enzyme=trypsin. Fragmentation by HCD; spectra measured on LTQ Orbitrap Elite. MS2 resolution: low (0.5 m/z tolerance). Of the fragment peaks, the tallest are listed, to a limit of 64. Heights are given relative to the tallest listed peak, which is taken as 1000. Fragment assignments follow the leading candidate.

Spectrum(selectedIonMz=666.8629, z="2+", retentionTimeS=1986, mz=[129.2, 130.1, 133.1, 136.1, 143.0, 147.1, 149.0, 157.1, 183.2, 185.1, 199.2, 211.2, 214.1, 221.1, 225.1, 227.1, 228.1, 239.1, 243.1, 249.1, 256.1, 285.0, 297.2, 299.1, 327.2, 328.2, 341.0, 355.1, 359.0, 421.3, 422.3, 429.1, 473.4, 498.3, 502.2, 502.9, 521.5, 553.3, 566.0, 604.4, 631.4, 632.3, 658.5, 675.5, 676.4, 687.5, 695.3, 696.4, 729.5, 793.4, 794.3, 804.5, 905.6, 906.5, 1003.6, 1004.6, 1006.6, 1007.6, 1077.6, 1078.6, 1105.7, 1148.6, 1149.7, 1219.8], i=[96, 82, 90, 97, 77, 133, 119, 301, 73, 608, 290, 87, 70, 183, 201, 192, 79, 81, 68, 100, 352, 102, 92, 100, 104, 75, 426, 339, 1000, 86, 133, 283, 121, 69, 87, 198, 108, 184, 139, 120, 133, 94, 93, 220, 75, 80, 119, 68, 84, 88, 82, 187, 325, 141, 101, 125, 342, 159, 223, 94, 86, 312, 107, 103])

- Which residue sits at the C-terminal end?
  It is lysine (K).

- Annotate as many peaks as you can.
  [(147.1, "y1+"), (473.4, "y4+"), (604.4, "y5+"), (675.5, "y6+"), (804.5, "y7+"), (905.6, "y8+"), (1006.6, "y9+"), (1077.6, "y10+"), (1148.6, "y11+"), (1219.8, "y12+"), (185.1, "b2+"), (256.1, "b3+"), (327.2, "b4+"), (729.5, "b8+"), (129.2, "y1-H2O+"), (157.1, "a2+"), (676.4, "y6+ isotope"), (906.5, "y8+ isotope"), (1007.6, "y9+ isotope"), (1078.6, "y10+ isotope"), (1149.7, "y11+ isotope")]

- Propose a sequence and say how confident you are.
  IAAATTEAMNLVK
Conf.: 0.99

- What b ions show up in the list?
  b2, b3, b4 and b8.

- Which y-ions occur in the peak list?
  y1, y4, y5, y6, y7, y8, y9, y10, y11 and y12.

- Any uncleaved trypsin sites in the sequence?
  None were missed.

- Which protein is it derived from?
  V-type ATP synthase subunit H (atpH, F4BZ08, Methanothrix soehngenii), residues 32 to 44.